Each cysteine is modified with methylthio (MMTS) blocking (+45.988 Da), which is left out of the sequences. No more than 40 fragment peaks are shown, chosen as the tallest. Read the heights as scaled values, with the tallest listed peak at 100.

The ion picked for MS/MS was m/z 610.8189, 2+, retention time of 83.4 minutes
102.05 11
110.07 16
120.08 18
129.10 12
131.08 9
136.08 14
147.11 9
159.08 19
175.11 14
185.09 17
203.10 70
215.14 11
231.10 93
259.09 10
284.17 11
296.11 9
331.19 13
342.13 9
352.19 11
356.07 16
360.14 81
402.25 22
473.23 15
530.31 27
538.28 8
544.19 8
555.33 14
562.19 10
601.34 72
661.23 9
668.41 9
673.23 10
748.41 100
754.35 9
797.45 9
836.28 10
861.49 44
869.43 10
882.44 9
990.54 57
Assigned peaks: y4 = 402.25; y5 = 530.31; y6 = 601.34; y7 = 748.41; y8 = 861.49; y9 = 990.54; b2 = 231.10; b3 = 360.14; b4 = 473.23; a2 = 203.10; int. EE = 259.09; imm. E = 102.05; imm. F = 120.08
Potential peptides:
  TEELFAQAVGR, probability 0.99
Modified residues: none
Monoisotopic mass: 1219.6197 Da
Mass error: +2.9 ppm
Cleavages seen: 6 of 10
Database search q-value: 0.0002
Protein match: Phosphoglycerate kinase (HPBE_LOCUS20431, A0A183GDT5)
Neutral mass: 1219.623 Da

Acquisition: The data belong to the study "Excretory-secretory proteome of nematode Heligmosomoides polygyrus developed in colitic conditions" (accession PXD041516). The analysed material came from Heligmosomoides polygyrus bakeri. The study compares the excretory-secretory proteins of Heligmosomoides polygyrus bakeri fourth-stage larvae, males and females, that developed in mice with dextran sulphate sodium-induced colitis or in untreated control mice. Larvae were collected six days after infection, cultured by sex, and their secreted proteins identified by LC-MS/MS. Recorded for this sample: material: excretory-secretory products; time: L4 stage (6 days post infection). The digestion used trypsin. Instrument used: LTQ Orbitrap Elite.